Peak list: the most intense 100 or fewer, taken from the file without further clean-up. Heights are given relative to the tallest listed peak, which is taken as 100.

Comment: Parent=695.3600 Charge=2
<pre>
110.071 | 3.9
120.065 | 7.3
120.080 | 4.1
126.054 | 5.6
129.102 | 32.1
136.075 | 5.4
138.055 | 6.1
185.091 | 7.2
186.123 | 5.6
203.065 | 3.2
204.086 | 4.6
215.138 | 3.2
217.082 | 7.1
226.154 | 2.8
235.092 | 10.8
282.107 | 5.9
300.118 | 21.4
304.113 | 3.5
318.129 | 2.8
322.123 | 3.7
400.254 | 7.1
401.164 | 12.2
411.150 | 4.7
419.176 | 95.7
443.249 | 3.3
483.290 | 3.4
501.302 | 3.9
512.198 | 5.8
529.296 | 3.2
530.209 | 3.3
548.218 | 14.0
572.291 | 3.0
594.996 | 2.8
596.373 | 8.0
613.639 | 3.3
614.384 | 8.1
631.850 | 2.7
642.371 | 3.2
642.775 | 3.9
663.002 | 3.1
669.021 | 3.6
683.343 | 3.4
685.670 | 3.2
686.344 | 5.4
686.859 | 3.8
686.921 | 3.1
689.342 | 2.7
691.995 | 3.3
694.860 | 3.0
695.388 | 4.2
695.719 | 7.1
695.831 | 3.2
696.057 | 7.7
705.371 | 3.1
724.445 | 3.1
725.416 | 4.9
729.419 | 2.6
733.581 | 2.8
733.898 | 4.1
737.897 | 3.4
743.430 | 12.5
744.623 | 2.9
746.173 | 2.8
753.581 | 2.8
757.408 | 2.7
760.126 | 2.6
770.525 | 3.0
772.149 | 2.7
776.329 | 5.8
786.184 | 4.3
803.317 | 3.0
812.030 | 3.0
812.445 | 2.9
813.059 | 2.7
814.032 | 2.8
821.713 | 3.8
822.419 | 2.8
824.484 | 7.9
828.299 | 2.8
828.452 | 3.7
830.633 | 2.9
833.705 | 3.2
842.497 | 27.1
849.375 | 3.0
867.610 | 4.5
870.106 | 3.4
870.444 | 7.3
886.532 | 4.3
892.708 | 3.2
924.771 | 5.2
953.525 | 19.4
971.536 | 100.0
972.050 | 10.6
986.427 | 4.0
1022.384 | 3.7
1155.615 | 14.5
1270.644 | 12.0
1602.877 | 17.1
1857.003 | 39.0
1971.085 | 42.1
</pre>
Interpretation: GKTITLEVEPSDT (near certain)
Mods: none
Theoretical neutral mass: 1388.7035 Da
Bond coverage: 10 of 12
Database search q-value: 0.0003
Precursor neutral mass: 1388.705 Da
Explained peaks:
120.065  y1
235.092  y2
322.123  y3
419.176  y4
548.218  y5
776.329  y7
186.123  b2
400.254  b4
501.302  b5
614.384  b6
743.430  b7
842.497  b8
971.536  b9
1155.615  b11
1270.644  b12
217.082  y2-H2O
304.113  y3-H2O
401.164  y4-H2O
530.209  y5-H2O
483.290  b5-H2O
596.373  b6-H2O
725.416  b7-H2O
824.484  b8-H2O
953.525  b9-H2O
686.344  prec-H2O²⁺
185.091  int PS
203.065  int SD
215.138  int TI
282.107  int PSD-H2O
300.118  int PSD
443.249  int TLEV

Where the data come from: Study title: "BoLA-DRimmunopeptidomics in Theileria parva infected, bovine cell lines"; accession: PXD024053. Source species: Bos taurus. Keep in mind that nobody digested this sample with a protease before measuring it.